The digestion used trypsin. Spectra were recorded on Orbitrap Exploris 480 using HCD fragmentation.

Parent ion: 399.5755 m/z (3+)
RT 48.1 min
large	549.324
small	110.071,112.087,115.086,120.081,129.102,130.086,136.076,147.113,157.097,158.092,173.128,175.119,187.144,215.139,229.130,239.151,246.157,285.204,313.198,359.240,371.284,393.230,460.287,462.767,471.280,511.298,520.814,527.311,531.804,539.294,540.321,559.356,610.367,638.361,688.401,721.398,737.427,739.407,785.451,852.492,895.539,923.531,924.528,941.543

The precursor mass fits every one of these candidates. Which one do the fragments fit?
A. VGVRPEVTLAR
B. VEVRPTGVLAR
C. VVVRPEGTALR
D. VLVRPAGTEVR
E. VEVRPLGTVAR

The answer is A.

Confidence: confident, 99%
What each peak is: 112.087 = immonium R-NH3, 129.102 = a2, 157.097 = b2, 158.092 = y1-NH3, 175.119 = y1, 187.144 = internal-TL-CO, 215.139 = internal-TL, 229.130 = y2-NH3, 246.157 = y2, 313.198 = internal-GVR, 359.240 = y3, 393.230 = y7(2+), 460.287 = y4, 462.767 = y8-NH3(2+), 471.280 = y8(2+), 520.814 = y9(2+), 540.321 = y10-H2O(2+), 549.324 = y10(2+), 559.356 = y5, 610.367 = a6, 638.361 = b6, 688.401 = y6, 737.427 = b7, 785.451 = y7, 924.528 = y8-NH3, 941.543 = y8